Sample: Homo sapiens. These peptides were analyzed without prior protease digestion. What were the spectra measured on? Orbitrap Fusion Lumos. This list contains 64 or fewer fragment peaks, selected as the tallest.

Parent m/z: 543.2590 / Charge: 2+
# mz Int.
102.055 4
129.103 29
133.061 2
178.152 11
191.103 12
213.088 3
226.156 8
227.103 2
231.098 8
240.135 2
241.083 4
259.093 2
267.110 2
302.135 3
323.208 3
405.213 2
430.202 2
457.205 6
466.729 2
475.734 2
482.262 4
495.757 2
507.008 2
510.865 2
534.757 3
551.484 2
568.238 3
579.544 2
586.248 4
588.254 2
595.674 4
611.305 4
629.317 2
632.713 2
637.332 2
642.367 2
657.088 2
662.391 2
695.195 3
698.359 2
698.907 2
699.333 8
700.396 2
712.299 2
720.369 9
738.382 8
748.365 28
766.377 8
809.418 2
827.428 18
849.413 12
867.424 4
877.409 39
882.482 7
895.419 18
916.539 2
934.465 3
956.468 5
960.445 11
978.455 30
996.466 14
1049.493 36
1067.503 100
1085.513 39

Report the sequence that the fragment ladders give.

A neutral mass of 1084.503 Da follows from the precursor at m/z 543.2590 with charge 2+.

y ladder, read from the C-terminal end, beginning with water plus a proton (19.018):
y2 191.103: +172.085 = a gap that fits A + T (order open)
y4 457.205: +266.102 = a gap that fits E + H (order open)
y5 586.248: +129.043 = E
y6 699.333: +113.085 = L/I
y7 827.428: +128.095 = K
y8 956.468: +129.040 = E
Delta (MH+ - last y): 129.04 = E

b-ion ladder, read starting at the N-terminus, from a single proton (1.007):
b2 259.093: +258.086 = tentatively E + E
b(n) 629.317: +370.224 = a gap, left open
b(n) 766.377: +137.060 = H
b(n) 895.419: +129.042 = E
b(n) 996.466: +101.047 = T
MH+ less water exceeds the last b ion by 71.03, corresponding to A

So the match is EEKLEHETA, and its mass works out to 1084.504 Da. The mass differences alone cannot distinguish L from I.

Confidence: almost certain, 99%
Ion assignments:
- 191.103: y2
- 457.205: y4
- 586.248: y5
- 699.333: y6
- 827.428: y7
- 956.468: y8
- 259.093: b2
- 629.317: b5
- 766.377: b6
- 895.419: b7
- 996.466: b8
- 302.135: y3-H2O
- 568.238: y5-H2O
- 809.418: y7-H2O
- 405.213: y7-H2O^2+
- 241.083: b2-H2O
- 482.262: b4-H2O
- 611.305: b5-H2O
- 748.365: b6-H2O
- 877.409: b7-H2O
- 978.455: b8-H2O
- 102.055: a1
- 231.098: a2
- 738.382: a6
- 867.424: a7
- 1085.513: prec
- 267.110: int. EH